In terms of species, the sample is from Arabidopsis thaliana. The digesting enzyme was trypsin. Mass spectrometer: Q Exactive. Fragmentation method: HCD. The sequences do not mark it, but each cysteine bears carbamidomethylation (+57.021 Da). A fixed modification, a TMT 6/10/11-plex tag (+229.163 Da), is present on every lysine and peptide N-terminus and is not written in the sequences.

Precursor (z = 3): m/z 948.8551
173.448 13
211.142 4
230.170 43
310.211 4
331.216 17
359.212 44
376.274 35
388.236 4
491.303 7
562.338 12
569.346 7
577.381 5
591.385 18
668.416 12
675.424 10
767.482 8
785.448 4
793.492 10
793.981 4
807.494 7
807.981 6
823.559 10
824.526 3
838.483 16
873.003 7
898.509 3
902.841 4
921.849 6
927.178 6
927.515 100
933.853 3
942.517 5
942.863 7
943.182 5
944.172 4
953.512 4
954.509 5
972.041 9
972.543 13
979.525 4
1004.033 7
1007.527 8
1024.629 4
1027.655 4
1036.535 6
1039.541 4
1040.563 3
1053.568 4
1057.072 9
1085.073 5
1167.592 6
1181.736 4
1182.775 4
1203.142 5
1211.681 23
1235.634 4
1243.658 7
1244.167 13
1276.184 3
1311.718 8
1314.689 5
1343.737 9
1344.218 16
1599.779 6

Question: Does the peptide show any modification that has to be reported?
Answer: Yes (oxidation on M13).

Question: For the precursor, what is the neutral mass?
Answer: 2843.543 Da, i.e. (m/z − 1.00728) × 3.

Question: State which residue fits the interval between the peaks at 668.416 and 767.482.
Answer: The distance between the peaks is 99.066, which fits the residue mass of valine (V), 99.068.

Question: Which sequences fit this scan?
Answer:
- EPLVVGKPSTFMM(ox)DYLADK - probable, 90%
- EPLVVGKPSTFM(ox)MDYLADK - unlikely, 10%

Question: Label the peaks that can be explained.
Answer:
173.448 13 unknown
211.142 4 unknown
230.170 43 whole tag
310.211 4 int. PLV
331.216 17 a1
359.212 44 b1
376.274 35 y1
388.236 4 unknown
491.303 7 y2
562.338 12 y3
569.346 7 b3
577.381 5 unknown
591.385 18 b7^2
668.416 12 b4
675.424 10 y4
767.482 8 b5
785.448 4 unknown
793.492 10 unknown
793.981 4 unknown
807.494 7 unknown
807.981 6 unknown
823.559 10 int. PLVVGK
824.526 3 unknown
838.483 16 y5
873.003 7 b12^2
898.509 3 unknown
902.841 4 unknown
921.849 6 unknown
927.178 6 unknown
927.515 100 parent-CH4SO^3
933.853 3 unknown
942.517 5 unknown
942.863 7 unknown
943.182 5 parent-NH3^3
944.172 4 unknown
953.512 4 y6
954.509 5 unknown
972.041 9 unknown
972.543 13 unknown
979.525 4 unknown
1004.033 7 b14^2
1007.527 8 unknown
1024.629 4 unknown
1027.655 4 unknown
1036.535 6 unknown
1039.541 4 y14^2
1040.563 3 unknown
1053.568 4 unknown
1057.072 9 unknown
1085.073 5 unknown
1167.592 6 y8-CH4SO
1181.736 4 unknown
1182.775 4 unknown
1203.142 5 unknown
1211.681 23 unknown
1235.634 4 unknown
1243.658 7 y18^2
1244.167 13 y18^2+i
1276.184 3 unknown
1311.718 8 unknown
1314.689 5 unknown
1343.737 9 unknown
1344.218 16 unknown
1599.779 6 y12-CH4SO

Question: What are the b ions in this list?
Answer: b1, b3, b4, b5, b7, b12 and b14.

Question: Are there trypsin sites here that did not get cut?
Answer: The peptide contains none.